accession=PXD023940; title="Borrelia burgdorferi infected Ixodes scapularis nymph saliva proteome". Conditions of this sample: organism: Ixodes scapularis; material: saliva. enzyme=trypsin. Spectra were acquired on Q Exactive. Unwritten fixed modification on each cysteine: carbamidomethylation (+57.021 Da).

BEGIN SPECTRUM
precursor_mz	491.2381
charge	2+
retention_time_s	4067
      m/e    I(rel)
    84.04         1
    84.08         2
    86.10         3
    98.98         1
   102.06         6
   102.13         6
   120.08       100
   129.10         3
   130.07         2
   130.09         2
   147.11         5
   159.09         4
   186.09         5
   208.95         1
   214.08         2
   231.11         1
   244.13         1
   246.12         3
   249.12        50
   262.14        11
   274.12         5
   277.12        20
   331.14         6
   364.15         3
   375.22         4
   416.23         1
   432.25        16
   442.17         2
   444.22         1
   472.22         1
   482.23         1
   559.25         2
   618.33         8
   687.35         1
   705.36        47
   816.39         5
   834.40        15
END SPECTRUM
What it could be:
- FESWGLDK (0.99)
Formula: C46H64N10O14 | Calculated monoisotopic mass: 980.4603 Da | Precursor error: +1.3 ppm | Matched intensity: 93% | Cleavages seen: 7 of 7 | Neutral mass: 980.462 Da
Peak assignments: 84.04 (immonium E-18), 84.08 (immonium K-17), 86.10 (immonium L/I), 102.06 (immonium E), 120.08 (immonium F), 129.10 (y1-18), 130.09 (y1-17), 147.11 (y1), 159.09 (immonium W), 244.13 (y2-18), 246.12 (int SW-28), 249.12 (a2), 262.14 (y2), 274.12 (int SW), 277.12 (b2), 331.14 (int SWG), 364.15 (b3), 375.22 (y3), 432.25 (y4), 444.22 (int SWGL), 472.22 (int WGLD), 482.23 (precursor-18^2+), 618.33 (y5), 687.35 (y6-18), 705.36 (y6), 816.39 (y7-18), 834.40 (y7)